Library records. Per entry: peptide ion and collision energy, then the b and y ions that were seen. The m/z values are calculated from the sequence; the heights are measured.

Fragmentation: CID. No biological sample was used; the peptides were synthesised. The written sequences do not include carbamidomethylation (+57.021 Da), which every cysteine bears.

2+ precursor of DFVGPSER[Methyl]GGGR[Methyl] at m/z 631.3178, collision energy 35
263.1026	3% <b2>
360.1990	4% <y4>
422.2252	2% <y8 2+>
450.7359	3% <y9 2+>
500.2701	3% <y10 2+>
516.2453	1% <b5>
530.3157	3% <y5>
573.8044	100% <y11 2+>
603.2773	7% <b6>
746.3904	2% <y7>
1073.5011	2% <b11>

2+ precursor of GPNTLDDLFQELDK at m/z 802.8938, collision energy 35
262.1397	5% <y2>
269.1244	1% <b3>
370.1721	5% <b4>
375.2238	6% <y3>
483.2562	8% <b5>
504.2664	14% <y4>
598.2831	11% <b6>
632.3250	19% <y5>
713.3101	6% <b7>
774.3831	3% <y13 2+>
779.3934	34% <y6>
826.3941	7% <b8>
892.4775	17% <y7>
973.4625	7% <b9>
1007.5044	38% <y8>
1101.5211	7% <b10>
1122.5314	100% <y9>
1230.5637	5% <b11>
1235.6154	29% <y10>
1336.6631	14% <y11>
1343.6478	7% <b12>
1450.7061	5% <y12>
1458.6747	8% <b13>

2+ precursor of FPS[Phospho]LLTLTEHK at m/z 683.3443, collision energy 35
245.1284	13% <b2>
284.1717	23% <y2>
314.1767	42% <y5 2+>
412.1268	11% <b3>
413.2143	10% <y3>
421.2425	6% <y7 2+>
477.7846	7% <y8 2+>
514.2620	30% <y4>
525.2109	4% <b4>
561.2838	100% <y9 2+>
609.8101	23% <y10 2+>
610.2916	22% <b10 2+>
627.3461	36% <y5>
638.2949	13% <b5>
728.3937	61% <y6>
739.3426	3% <b6>
841.4778	27% <y7>
852.4267	2% <b7>
954.5618	27% <y8>
1082.5170	8% <b9>
1121.5602	16% <y9>
1218.6130	3% <y10>
1219.5759	15% <b10>

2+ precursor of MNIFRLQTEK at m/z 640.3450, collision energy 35
246.0907	35% <b2>
276.1554	9% <y2>
309.6765	2% <y5 2+>
331.6758	4% <b5 2+>
359.1747	19% <b3>
377.2031	37% <y3>
452.2471	4% <b7 2+>
461.2613	9% <y7 2+>
502.7709	6% <b8 2+>
505.2617	9% <y4>
506.2432	6% <b4>
517.8033	28% <y8 2+>
567.2922	6% <b9 2+>
574.8248	48% <y9 2+>
618.3457	48% <y5>
662.3443	28% <b5>
774.4468	28% <y6>
775.4283	44% <b6>
903.4869	100% <b7>
921.5153	70% <y7>
1004.5346	35% <b8>
1034.5994	31% <y8>
1133.5771	96% <b9>
1148.6422	11% <y9>

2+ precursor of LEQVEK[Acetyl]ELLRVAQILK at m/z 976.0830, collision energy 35
371.1925	6% <b3>
373.2809	8% <y3>
470.2609	2% <b4>
501.3395	8% <y4>
527.3608	2% <y9 2+>
562.8135	1% <b9 2+>
572.3766	12% <y5>
599.3035	3% <b5>
640.8641	100% <b10 2+>
671.4450	11% <y6>
676.9348	24% <y11 2+>
690.3983	19% <b11 2+>
725.9169	30% <b12 2+>
741.4561	5% <y12 2+>
769.4091	6% <b6>
789.9461	35% <b13 2+>
790.9904	9% <y13 2+>
827.5461	23% <y7>
846.4882	35% <b14 2+>
855.0197	26% <y14 2+>
898.4517	7% <b7>
903.0302	3% <b15 2+>
919.5410	5% <y15 2+>
940.6302	15% <y8>
1011.5357	16% <b8>
1053.7142	17% <y9>
1124.6198	18% <b9>
1182.7568	14% <y10>
1280.7208	33% <b10>
1352.8624	16% <y11>
1379.7893	31% <b11>
1450.8264	54% <b12>
1481.9050	10% <y12>
1578.8850	30% <b13>
1580.9734	5% <y13>
1691.9690	32% <b14>
1709.0320	3% <y14>
1805.0531	14% <b15>

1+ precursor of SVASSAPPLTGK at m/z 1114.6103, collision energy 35
515.3188	4% <y5>
612.3715	100% <y6>
683.4086	9% <y7>
770.4407	5% <y8>
810.4356	2% <b9>
857.4727	8% <y9>
911.4833	6% <b10>
928.5098	7% <y10>

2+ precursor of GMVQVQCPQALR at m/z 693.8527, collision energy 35
288.1376	16% <b3>
359.2401	9% <y3>
416.1962	10% <b4>
436.7240	2% <y7 2+>
486.2582	1% <y8 2+>
487.2987	6% <y4>
515.2646	36% <b5>
550.2875	25% <y9 2+>
584.3515	64% <y5>
599.8217	51% <y10 2+>
643.3232	27% <b6>
665.3419	7% <y11 2+>
744.3821	71% <y6>
803.3539	39% <b7>
872.4407	100% <y7>
900.4066	1% <b8>
971.5091	48% <y8>
1028.4652	8% <b9>
1099.5023	27% <b10>
1198.6361	1% <y10>
1212.5864	25% <b11>

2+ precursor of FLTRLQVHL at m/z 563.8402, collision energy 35
261.1598	3% <b2>
269.1608	23% <y2>
368.2292	8% <y3>
380.2292	3% <b6 2+>
429.7634	2% <b7 2+>
433.7640	7% <y7 2+>
490.3060	10% <y8 2+>
496.2878	2% <y4>
498.2929	100% <b8 2+>
518.3085	6% <b4>
609.3719	3% <y5>
631.3926	3% <b5>
759.4512	20% <b6>
765.4730	1% <y6>
858.5196	79% <b7>
866.5207	11% <y7>
995.5785	3% <b8>

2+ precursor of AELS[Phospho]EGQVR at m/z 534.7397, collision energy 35
175.1190	12% <y1>
201.0870	37% <b2>
274.1874	20% <y2>
314.1711	19% <b3>
402.2459	10% <y3>
434.6999	100% <y7 2+>
459.2674	54% <y4>
481.1694	2% <b4>
499.2212	4% <y8 2+>
588.3100	17% <y5>
610.2120	7% <b5>
667.2335	1% <b6>
755.3083	54% <y6>
795.2921	2% <b7>
868.3924	45% <y7>
894.3605	5% <b8>

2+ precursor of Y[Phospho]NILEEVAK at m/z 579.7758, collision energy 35
218.1499	10% <y2>
317.2183	10% <y3>
344.6974	2% <y6 2+>
358.0799	39% <b2>
401.2395	4% <y7 2+>
446.2609	24% <y4>
458.2609	32% <y8 2+>
471.1639	88% <b3>
575.3035	19% <y5>
584.2480	2% <b4>
688.3876	100% <y6>
713.2906	11% <b5>
801.4716	27% <y7>
842.3332	3% <b6>
915.5146	3% <y8>
941.4016	11% <b7>
1012.4387	8% <b8>

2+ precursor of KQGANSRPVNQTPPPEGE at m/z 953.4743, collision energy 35
431.1772	9% <y4>
528.2300	34% <y5>
625.2828	100% <y6>
689.8629	2% <b13 2+>
726.3304	5% <y7>
738.3893	5% <b14 2+>
742.3954	10% <b7>
786.9157	3% <b15 2+>
851.4370	27% <b16 2+>
879.9478	11% <b17 2+>
889.4268	6% <y17 2+>
938.5167	8% <b9>
1052.5596	4% <b10>
1164.5531	6% <y11>
1180.6182	8% <b11>
1281.6658	58% <b12>
1320.6543	2% <y12>
1378.7186	4% <b13>
1407.6863	3% <y13>
1521.7292	2% <y14>
1649.7878	5% <y16>

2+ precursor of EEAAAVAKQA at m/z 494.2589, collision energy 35
218.1135	18% <y2>
259.0925	9% <b2>
330.1296	6% <b3>
346.2085	24% <y3>
365.2163	3% <y8 2+>
385.7058	6% <b8 2+>
401.1667	12% <b4>
417.2456	100% <y4>
429.7376	9% <y9 2+>
449.7351	33% <b9 2+>
472.2038	27% <b5>
516.3140	45% <y5>
571.2722	15% <b6>
587.3511	30% <y6>
642.3093	12% <b7>
658.3882	9% <y7>
729.4254	15% <y8>
770.4043	27% <b8>